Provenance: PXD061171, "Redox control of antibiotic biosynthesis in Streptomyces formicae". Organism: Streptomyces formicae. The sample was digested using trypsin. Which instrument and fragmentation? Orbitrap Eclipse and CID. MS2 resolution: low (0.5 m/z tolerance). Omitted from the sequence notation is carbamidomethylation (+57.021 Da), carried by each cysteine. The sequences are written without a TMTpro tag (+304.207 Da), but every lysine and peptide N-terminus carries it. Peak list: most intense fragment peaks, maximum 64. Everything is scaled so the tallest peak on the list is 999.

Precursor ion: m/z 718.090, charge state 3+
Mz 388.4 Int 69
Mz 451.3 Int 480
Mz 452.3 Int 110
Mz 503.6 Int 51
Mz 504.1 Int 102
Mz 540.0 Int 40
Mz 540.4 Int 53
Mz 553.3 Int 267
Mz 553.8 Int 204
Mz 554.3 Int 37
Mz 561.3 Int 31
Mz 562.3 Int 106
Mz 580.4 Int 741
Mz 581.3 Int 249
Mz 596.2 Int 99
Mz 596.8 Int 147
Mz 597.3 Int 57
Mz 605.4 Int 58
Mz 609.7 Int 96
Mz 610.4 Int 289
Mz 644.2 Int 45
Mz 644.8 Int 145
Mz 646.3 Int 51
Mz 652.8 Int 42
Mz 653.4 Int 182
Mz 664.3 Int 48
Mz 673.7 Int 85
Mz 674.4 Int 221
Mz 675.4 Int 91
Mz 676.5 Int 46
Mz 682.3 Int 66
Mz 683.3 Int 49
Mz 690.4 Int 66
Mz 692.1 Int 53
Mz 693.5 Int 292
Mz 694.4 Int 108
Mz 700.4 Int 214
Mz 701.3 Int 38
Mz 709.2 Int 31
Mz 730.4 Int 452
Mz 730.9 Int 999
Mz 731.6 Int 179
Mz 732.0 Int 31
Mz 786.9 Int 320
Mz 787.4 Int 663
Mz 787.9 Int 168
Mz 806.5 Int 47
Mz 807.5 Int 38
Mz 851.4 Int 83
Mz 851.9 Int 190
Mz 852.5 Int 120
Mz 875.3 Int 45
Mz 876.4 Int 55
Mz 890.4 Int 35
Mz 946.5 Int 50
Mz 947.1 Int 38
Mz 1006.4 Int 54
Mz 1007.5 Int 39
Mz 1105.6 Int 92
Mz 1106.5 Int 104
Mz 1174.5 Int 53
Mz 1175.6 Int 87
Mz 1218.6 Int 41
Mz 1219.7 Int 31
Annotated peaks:
  580.4 y2
  787.4 b11^2
  451.3 y1
  730.4 b10^2
  693.5 y3
  553.3 b7^2
  581.3 y2 13C
  674.4 b9^2
  851.9 b12^2
  452.3 y1 13C
  694.4 y3 13C
  504.1 b6^2
  609.7 b8^2
  1105.6 b7
  1006.4 b6
  646.3 b3
  806.5 y4
  1218.6 b8
  1007.5 b6 13C
  1219.7 b8 13C
Putative peptide: DILDNMVLQLLEK 99%
Mods: only the fixed ones; Elemental formula: C84[13C]14H168N18[15N]4O28S; Cleavages seen: 8 of 12; Protein match: ATP-dependent zinc metalloprotease FtsH (ftsH, A0A291QCN8); Species: Streptomyces formicae; Precursor neutral mass: 2151.248 Da; Order taken from the database: D1-L3, D4-M6